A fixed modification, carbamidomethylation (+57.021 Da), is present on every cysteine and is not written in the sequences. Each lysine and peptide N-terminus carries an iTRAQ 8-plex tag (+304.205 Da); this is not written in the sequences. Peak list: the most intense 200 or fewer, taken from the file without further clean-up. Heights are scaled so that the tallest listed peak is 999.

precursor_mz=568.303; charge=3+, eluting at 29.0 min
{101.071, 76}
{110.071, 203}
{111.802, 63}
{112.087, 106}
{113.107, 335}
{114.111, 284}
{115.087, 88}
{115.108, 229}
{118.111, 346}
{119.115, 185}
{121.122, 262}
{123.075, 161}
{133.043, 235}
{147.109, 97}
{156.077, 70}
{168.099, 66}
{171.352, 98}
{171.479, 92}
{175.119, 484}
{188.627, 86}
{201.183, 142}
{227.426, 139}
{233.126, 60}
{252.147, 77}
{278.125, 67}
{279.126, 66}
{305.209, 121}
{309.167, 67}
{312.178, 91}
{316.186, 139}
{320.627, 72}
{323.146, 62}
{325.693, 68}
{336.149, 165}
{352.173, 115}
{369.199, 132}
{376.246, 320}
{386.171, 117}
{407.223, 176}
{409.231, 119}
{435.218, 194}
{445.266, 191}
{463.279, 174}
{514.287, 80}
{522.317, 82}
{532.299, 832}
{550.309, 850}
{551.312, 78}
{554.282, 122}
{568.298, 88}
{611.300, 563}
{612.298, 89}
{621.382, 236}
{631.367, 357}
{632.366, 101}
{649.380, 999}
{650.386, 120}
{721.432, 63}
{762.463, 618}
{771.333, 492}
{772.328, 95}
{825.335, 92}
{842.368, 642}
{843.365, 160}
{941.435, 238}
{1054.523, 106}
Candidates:
1) ASSVLVACGGQGHR - 0.99
Molecular formula: C63[13C]7H119N24[15N]O22S
Matched intensity: 77%
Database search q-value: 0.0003
Neutral mass: 1701.887 Da
Peak identities: 649.38: b4 | 550.31: b3 | 532.30: b3-H2O | 842.37: y8 | 762.46: b5 | 611.30: y6 | 771.33: y7 | 175.12: y1 | 631.37: b4-H2O | 118.11: reporter ion | 113.11: reporter ion | 376.25: b1 | 114.11: reporter ion | 121.12: reporter ion | 941.44: y9 | 133.04: immonium C(cam) | 115.11: reporter ion | 110.07: immonium H | 445.27: b2-H2O | 119.12: reporter ion | 463.28: b2 | 843.37: y8 isotope | 369.20: y3 | 554.28: y5 | 650.39: b4 isotope | 386.17: y7²⁺ | 352.17: y3-NH3 | 112.09: immonium R-NH3 | 1054.52: y10 | 632.37: b4-H2O isotope | 825.34: y8-NH3 | 312.18: y2 | 612.30: y6 isotope | 522.32: a3 | 551.31: b3 isotope | 101.07: immonium Q | 323.15: int(QGH)

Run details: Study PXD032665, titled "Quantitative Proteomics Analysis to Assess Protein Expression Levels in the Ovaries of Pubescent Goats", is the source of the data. The sample comes from Capra hircus. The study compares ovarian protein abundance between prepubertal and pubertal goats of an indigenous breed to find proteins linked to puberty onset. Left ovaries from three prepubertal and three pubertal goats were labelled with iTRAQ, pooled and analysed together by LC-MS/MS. Sample conditions: strain: Anhui white goat; material: ovary; itraq mix: prepubertal and pubertal ovaries. The sample was digested using trypsin. Instrument for these spectra: Q Exactive HF.